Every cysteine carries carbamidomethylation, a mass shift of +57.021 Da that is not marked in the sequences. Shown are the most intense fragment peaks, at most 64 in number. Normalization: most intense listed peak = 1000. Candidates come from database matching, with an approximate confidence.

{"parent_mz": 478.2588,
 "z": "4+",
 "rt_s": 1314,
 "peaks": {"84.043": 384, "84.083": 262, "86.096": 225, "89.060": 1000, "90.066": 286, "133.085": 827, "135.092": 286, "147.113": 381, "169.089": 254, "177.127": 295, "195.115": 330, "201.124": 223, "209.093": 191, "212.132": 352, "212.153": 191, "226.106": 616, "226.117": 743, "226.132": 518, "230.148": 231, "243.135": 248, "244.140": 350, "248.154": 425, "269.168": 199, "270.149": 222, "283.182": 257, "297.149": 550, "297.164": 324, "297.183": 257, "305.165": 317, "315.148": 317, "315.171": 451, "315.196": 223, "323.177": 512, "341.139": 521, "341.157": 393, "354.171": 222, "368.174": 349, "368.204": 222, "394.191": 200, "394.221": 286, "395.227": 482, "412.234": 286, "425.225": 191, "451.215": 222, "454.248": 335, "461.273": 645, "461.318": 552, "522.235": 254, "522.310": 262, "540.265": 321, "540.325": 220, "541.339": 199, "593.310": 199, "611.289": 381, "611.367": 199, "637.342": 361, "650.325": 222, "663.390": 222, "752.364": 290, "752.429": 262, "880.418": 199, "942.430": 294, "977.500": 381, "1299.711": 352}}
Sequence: ATAAPAGAPPQPQDLEFTK (almost certain)
Modified residues: none; Elemental formula: C85H132N22O28; Calculated monoisotopic mass: 1908.9581 Da; Error: +25.1 ppm; Intensity explained: 36%; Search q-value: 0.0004; Observed mass: 1909.006 Da; Order not fixed by the main ion series: A1-A4, A6-G7, P9-Q11, L15-E16
Annotation:
imm E-H2O	84.043
imm L/I	86.096
y1	147.113
b3-H2O	226.117
y2-H2O	230.148
y2	248.154
b4-H2O	297.149
b4	315.171
internal-PQD	341.139
internal-QPQ	354.171
y6-NH3++	368.174
b5-H2O	394.221
y3	395.227
b5	412.234
b7	540.265
b8-H2O	593.310
b8	611.289
y5	637.342
y11++	650.325
y6	752.364
y7	880.418
y8	977.500

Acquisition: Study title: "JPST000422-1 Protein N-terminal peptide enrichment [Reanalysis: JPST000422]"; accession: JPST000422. Recorded for this sample: run type: fraction series; organism: Homo sapiens; strain: HEK293T; material: cells; extract: TrypN digest, SCX salt gradient fractionation; fraction: SCX fraction 16. Cleaved with trypsin. Mass spectrometer: Orbitrap Fusion Lumos.